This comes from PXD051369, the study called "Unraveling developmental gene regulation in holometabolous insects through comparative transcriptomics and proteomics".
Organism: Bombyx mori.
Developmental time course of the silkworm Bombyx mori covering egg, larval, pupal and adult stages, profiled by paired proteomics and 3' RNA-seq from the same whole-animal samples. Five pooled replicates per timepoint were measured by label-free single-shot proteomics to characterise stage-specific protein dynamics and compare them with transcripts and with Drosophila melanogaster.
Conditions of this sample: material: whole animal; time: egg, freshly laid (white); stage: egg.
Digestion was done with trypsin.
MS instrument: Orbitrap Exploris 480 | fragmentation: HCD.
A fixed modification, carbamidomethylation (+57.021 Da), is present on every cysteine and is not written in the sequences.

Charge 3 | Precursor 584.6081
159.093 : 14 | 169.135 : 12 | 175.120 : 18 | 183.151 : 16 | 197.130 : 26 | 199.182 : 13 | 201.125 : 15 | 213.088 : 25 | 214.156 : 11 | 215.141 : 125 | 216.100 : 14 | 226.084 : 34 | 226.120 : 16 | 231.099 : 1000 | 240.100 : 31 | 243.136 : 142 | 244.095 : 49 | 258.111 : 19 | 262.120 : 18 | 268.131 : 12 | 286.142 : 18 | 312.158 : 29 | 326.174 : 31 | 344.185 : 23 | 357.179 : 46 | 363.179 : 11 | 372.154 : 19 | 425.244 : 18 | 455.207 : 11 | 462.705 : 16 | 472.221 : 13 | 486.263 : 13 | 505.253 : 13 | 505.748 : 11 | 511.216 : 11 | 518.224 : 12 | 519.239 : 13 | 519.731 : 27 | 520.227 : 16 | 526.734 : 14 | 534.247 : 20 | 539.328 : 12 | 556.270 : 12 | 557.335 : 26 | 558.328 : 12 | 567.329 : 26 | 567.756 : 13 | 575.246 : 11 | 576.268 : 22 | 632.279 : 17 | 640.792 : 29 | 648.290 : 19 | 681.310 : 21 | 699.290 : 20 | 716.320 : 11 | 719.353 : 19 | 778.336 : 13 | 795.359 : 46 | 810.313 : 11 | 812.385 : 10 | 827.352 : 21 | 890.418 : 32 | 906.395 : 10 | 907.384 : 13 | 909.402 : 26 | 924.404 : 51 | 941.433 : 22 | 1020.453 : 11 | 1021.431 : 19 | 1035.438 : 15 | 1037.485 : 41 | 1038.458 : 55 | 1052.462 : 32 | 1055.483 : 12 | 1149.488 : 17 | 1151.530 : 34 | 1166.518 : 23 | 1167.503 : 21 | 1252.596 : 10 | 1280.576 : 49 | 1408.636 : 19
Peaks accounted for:
231.099	y2+
344.185	y3+
243.136	b2+
357.179	b3+
719.353	b6+
890.418	b8+
1037.485	b9+
1151.530	b10+
576.268	b10++
1280.576	b11+
640.792	b11++
1408.636	b12+
213.088	y2-H2O+
326.174	y3-H2O+
1020.453	b9-NH3+
567.756	b10-NH3++
632.279	b11-NH3++
215.141	a2+
216.100	int(EN-CO)
226.084	int(EN-H2O)
226.120	int(PQ)
240.100	int(EQ-H2O)
244.095	int(EN)
258.111	int(EQ)
262.120	int(NF)
363.179	int(PQH)
372.154	int(NEQ)
534.247	int(PQHGN)
Putative peptide: LENPQHGNFNEQLPD, very strong, 99%
Formula: C75H110N22O27; Mass error: +6.5 ppm; Bonds covered: 9 of 14; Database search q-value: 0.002; Measured neutral mass: 1750.802 Da; Termini: one end was not made by the enzyme; Residues the ladder does not order: L1-E2, P4-H6, G7-N8, P14-D15